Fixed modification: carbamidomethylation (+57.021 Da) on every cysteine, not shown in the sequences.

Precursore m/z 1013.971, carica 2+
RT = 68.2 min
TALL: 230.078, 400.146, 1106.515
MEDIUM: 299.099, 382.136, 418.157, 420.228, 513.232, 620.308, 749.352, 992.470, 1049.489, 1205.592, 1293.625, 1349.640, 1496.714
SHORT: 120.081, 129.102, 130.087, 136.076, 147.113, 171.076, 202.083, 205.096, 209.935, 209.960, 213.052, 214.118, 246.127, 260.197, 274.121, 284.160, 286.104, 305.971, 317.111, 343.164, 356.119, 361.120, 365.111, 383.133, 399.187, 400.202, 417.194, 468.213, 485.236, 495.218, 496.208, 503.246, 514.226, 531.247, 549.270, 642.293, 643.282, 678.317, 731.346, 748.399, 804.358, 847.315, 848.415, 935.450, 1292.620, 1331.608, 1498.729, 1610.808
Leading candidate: NDSTIFGSVGGGSVEAECIK
ID confidence: very high
Other contenders: nothing close
Elemental formula: C84H135N23O33S
Matched intensity: 80%
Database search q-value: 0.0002
Organism: Clostridioides difficile
Precursor neutral mass: 2025.927 Da
Order taken from the database: N1-D2
Annotation: 120.08 = Imm-F | 129.10 = y1-18 | 130.09 = y1-17 | 147.11 = y1 | 202.08 = a2 | 205.10 = internal FG | 213.05 = b2-17 | 214.12 = internal VGG | 230.08 = b2 | 246.13 = internal CI-28 | 260.20 = y2 | 274.12 = internal CI | 299.10 = b3-18 | 317.11 = b3 | 361.12 = internal AEC | 400.15 = b4-18 | 418.16 = b4 | 420.23 = y3 | 503.25 = a5 | 513.23 = b5-18 | 531.25 = b5 | 549.27 = y4 | 620.31 = y5 | 678.32 = b6 | 731.35 = y6-18 | 749.35 = y6 | 804.36 = b8-18 | 848.42 = y7 | 935.45 = y8 | 992.47 = y9 | 1049.49 = y10 | 1106.52 = y11 | 1205.59 = y12 | 1292.62 = y13 | 1293.63 = y13+i | 1349.64 = y14 | 1496.71 = y15

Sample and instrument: The sample originates from Clostridioides difficile 630. Experimental condition: strain: 630; material: spores; extract: total spore proteins, urea 8 M. Protein digestion was performed with trypsin. The measurements used Q Exactive HF as the mass spectrometer and HCD for fragmentation.